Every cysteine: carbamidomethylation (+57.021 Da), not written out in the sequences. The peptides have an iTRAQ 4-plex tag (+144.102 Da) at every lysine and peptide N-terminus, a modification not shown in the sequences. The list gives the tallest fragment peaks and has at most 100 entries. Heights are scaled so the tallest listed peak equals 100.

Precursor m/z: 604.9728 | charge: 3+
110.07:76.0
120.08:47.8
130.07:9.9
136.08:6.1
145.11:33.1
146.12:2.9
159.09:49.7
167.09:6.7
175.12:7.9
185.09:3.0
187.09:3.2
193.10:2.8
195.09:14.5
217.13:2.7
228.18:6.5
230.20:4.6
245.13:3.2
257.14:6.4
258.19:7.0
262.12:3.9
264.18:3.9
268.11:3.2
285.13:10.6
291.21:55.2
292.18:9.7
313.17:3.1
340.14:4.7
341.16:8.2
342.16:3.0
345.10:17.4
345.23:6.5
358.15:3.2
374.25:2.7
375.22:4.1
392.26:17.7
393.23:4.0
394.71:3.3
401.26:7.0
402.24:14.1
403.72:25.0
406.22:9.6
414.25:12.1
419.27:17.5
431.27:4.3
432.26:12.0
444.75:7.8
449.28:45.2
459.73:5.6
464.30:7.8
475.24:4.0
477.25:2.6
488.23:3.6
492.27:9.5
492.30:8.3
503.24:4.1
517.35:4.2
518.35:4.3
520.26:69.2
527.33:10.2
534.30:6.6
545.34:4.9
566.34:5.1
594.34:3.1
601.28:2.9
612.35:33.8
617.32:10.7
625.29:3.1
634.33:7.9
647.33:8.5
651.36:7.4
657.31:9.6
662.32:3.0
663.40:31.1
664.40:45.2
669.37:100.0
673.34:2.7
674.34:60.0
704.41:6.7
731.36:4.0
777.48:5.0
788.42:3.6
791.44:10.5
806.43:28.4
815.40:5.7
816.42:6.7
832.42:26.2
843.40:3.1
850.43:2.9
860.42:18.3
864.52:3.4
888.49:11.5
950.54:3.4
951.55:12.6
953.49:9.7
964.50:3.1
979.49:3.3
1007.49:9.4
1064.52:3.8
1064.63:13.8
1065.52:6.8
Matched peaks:
110.07: imm(H)
120.08: imm(F)
136.08: imm(Y)
145.11: tag ion
159.09: imm(W)
167.09: int. HG-CO
195.09: int. HG
257.14: int. FH-CO
264.18: a1
285.13: int. FH
291.21: y1
292.18: b1
341.16: int. PGW
342.16: int. FHG
358.15: int. HGY
374.25: y2-H2O
392.26: y2
394.71: y6-H2O++
403.72: y6++
406.22: b2
431.27: y3-H2O
432.26: y3-NH3
449.28: y3
477.25: y7++
488.23: int. PGWF
492.27: a3
503.24: b3-NH3
520.26: b3
594.34: y4-H2O
601.28: b9++
612.35: y4
617.32: b4
625.29: int. PGWFH
647.33: y10++
651.36: y5-H2O
657.31: b5-NH3
669.37: y5
674.34: b5
788.42: y6-H2O
806.43: y6
832.42: a6
843.40: b6-NH3
860.42: b6
953.49: y7
979.49: a7
1007.49: b7
Proposed peptide: FNNPGWFHGYGTK (0.99)
PTMs: only the fixed ones
Elemental formula: C81[13C]6H117N21[15N]2O20
Calculated monoisotopic mass: 1811.8987 Da
Precursor error: -1.2 ppm
Explained intensity: 68%
Backbone bonds with an ion: 12 of 12
Protein: Piercer of microtubule wall 1 protein (Pierce1, Q5BN45)
Organism: Mus musculus
Residues whose order the peaks leave open: none

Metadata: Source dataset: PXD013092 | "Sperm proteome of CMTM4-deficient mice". The sample material stems from Mus musculus. Recorded for this sample: material: sperm; itraq mix: Cmtm4 knockout and wild type. Protease: trypsin. MS/MS acquired on Q Exactive.